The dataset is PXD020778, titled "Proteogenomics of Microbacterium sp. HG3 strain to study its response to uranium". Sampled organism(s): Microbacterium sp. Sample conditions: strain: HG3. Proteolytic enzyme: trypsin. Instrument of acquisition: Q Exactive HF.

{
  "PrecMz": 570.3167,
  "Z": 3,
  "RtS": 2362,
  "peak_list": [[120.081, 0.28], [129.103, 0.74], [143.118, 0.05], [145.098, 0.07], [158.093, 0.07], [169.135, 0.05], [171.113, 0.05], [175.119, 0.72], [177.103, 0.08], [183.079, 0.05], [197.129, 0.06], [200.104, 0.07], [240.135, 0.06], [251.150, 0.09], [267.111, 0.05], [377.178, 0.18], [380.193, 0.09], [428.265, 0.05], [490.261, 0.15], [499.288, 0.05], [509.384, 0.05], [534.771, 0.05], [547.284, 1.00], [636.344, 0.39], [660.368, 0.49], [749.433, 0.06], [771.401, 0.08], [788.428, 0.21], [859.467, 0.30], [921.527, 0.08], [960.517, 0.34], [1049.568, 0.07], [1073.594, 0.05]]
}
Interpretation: KQLEHLTAQLGLSDR - 0.99
Modified residues: none
Error: +0.9 ppm
Explained intensity: 80%
Backbone bonds with an ion: 10 of 14
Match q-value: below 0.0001
Measured neutral mass: 1707.928 Da
Residues whose order the peaks leave open: K1-E4, S13-D14
Identified fragments: 175.119 y1+ +R, 377.178 y3+ +SD, 490.261 y4+ +L, 547.284 y5+ +G, 660.368 y6+ +L, 788.428 y7+ +Q, 859.467 y8+ +A, 960.517 y9+ +T, 1073.594 y10+ +L, 499.288 b4+, 636.344 b5+ +H, 749.433 b6+ +L, 921.527 b8+ +TA, 1049.568 b9+ +Q, 158.093 y1-NH3+, 771.401 y7-NH3+, 240.135 b2-NH3+, 120.081 b2-H2O++, 143.118 internal-LG-CO, 171.113 internal-LG, 200.104 internal-AQ, 251.150 internal-HL, 267.111 internal-EH, 380.193 internal-LEH